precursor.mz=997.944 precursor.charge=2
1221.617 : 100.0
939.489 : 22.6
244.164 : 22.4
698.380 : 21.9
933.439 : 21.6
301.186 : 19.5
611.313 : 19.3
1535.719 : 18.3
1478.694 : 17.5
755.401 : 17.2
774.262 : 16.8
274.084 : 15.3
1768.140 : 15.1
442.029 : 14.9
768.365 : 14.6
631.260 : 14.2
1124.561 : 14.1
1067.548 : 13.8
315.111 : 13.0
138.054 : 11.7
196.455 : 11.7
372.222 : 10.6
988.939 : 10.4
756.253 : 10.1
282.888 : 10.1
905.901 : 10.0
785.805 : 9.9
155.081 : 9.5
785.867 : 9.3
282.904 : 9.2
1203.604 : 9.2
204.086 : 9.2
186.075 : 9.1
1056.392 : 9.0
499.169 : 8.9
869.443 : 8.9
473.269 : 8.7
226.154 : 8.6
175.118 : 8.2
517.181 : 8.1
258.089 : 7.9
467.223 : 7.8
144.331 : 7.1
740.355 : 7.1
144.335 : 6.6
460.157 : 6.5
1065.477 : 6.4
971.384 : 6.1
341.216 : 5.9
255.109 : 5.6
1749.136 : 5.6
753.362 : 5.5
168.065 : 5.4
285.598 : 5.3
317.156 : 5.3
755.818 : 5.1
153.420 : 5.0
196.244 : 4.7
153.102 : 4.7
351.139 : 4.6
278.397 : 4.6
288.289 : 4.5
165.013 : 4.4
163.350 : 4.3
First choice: GGAGGC[Carbamidomethyl]GPC[Carbamidomethyl]PGAGPSGPGATAGPK
Reliability: near certain, 99%
Formula: C80H127N27O29S2; Monoisotopic mass: 1993.8734 Da; Intensity explained: 60%; Backbone bonds with an ion: 12 of 23; Protein match: R3H domain containing 2 (R3HDM2, A0A671Y1B7); Location: 988-1011; Neutral mass: 1993.873 Da
Ion assignments: {"GP internal": 155.08, "y2-H2O": 226.15, "y2": 244.16, "PC[Carbamidomethyl] internal": 258.09, "y3": 301.19, "C[Carbamidomethyl]GP internal": 315.11, "y4": 372.22, "b6": 460.16, "PGAGPS internal": 467.22, "y5": 473.27, "b7-H2O": 499.17, "b7": 517.18, "y15(2+)": 611.31, "y8": 698.38, "y9": 755.40, "b9-H2O": 756.25, "y18(2+)": 768.37, "b9": 774.26, "y11": 939.49, "p-H2O(2+)": 988.94, "b13": 1056.39, "y13": 1067.55, "y14": 1124.56, "y15-H2O": 1203.60, "y15": 1221.62, "y17": 1478.69, "y18": 1535.72}

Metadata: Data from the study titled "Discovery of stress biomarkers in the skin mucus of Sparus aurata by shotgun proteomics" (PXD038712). This sample is of Sparus aurata origin. Sample conditions: material: skin mucus; treatment: hypoxia. Protein digestion was performed with trypsin. Note that the instrument was Q Exactive.